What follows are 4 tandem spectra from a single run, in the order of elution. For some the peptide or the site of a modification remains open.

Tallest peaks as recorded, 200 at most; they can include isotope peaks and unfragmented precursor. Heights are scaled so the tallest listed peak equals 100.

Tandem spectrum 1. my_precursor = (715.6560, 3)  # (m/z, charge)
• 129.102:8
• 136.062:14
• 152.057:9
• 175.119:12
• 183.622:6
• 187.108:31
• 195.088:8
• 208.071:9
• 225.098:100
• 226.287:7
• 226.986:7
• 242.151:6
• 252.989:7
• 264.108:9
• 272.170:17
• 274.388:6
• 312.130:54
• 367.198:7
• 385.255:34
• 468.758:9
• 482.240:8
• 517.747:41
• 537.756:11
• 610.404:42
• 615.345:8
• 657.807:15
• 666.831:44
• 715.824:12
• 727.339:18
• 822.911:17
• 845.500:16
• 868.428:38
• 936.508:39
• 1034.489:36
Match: SHSPGTSNQSQPC(+57.02)S(+79.97)PKPIR
Confidence in the match: 90%
Labelled peaks: 175.119 [y1]; 225.098 [b2]; 312.130 [b3]; 385.255 [y3]; 468.758 [y8-H3PO4++]; 517.747 [y8++]; 610.404 [y5]; 868.428 [y16-H3PO4++]; 936.508 [y8-H3PO4]; 1034.489 [y8]

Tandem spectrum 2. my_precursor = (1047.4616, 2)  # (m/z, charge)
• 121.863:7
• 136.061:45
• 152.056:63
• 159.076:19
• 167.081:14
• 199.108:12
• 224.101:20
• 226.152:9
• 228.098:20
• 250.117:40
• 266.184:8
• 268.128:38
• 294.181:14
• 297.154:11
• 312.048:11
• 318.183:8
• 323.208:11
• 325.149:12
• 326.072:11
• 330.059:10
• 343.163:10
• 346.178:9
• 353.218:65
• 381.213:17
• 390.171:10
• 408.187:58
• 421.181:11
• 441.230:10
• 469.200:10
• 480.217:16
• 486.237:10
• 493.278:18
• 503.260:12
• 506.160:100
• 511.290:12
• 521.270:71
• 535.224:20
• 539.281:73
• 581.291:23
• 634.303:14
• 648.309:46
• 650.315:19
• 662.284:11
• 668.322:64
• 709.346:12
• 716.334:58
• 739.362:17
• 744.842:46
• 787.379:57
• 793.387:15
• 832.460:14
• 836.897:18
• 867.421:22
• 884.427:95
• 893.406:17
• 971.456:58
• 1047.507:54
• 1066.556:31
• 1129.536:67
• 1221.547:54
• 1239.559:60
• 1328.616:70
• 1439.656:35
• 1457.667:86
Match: SAS(+79.97)PTIEAQGTSPAHDNIAF
Confidence in the match: 95%
Labelled peaks: 159.076 [b2]; 199.108 [int(PT)]; 228.098 [b3-H3PO4]; 325.149 [b4-H3PO4]; 326.072 [b3]; 343.163 [int(DNI)]; 421.181 [int(PAHD)]; 441.230 [int(PTIE)]; 480.217 [int(HDNI)]; 506.160 [b5-H2O]; 535.224 [int(PAHDN)]; 539.281 [b6-H3PO4]; 648.309 [int(PAHDNI)]; 668.322 [b7-H3PO4]; 709.346 [b15-H3PO4++]; 716.334 [y6]; 739.362 [b8-H3PO4]; 787.379 [y7]; 867.421 [b9-H3PO4]; 884.427 [y8]; 971.456 [y9]; 1129.536 [y11]; 1239.559 [y12-H2O]; 1328.616 [y13]; 1439.656 [y14-H2O]; 1457.667 [y14]

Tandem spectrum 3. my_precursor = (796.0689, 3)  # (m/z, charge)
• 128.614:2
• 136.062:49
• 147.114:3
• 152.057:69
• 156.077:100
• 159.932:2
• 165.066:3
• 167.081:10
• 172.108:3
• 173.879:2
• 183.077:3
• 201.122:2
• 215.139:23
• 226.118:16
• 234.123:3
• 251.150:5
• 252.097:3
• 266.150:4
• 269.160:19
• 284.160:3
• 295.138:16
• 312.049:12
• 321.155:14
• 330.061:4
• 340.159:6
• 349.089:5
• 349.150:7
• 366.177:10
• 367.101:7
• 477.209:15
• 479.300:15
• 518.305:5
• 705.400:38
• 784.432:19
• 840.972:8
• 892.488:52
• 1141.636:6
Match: QAS(+79.97)PQNLGTPGLLHPQTSPLLH
Confidence in the match: 90%
Labelled peaks: 156.077 [y1]; 172.108 [a2]; 183.077 [b2-NH3]; 226.118 [int(PQ)]; 251.150 [y2-H2O]; 269.160 [y2]; 340.159 [int(PQN)]; 349.089 [b3-H2O]; 366.177 [b4-H3PO4]; 367.101 [b3]; 479.300 [y4]; 518.305 [int(PGLLH)]; 705.400 [y13++]; 784.432 [y15++]; 840.972 [y16++]; 892.488 [y8]

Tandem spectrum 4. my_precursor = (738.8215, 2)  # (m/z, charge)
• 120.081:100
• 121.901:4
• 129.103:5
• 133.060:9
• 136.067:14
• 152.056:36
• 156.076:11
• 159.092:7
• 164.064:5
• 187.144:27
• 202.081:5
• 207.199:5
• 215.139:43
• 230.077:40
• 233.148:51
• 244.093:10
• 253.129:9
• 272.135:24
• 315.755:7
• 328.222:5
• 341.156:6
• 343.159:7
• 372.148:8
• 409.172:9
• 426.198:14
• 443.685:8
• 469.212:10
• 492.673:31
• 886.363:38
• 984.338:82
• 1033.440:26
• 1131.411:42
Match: RDS(+79.97)QSSNEFLTI
Confidence in the match: 60%
Other contenders: RDSQSS(+79.97)NEFLTI (25%); RDSQS(+79.97)SNEFLTI (15%)
Labelled peaks (top candidate): 120.081 [immonium F]; 202.081 [int(SN)]; 215.139 [y2-H2O]; 233.148 [y2]; 244.093 [int(NE)]; 272.135 [b2]; 328.222 [y3-H2O]; 341.156 [b3-H3PO4]; 443.685 [b8-H3PO4++]; 469.212 [b4-H3PO4]; 492.673 [b8++]; 886.363 [b8-H3PO4]; 984.338 [b8]; 1033.440 [b9-H3PO4]; 1131.411 [b9]

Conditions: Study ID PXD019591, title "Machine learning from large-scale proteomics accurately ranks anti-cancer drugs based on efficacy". The origin of the sample is Homo sapiens. Recorded for this sample: material: cancer cell line. The sample was digested using trypsin. Analysis was carried out on Q Exactive Plus.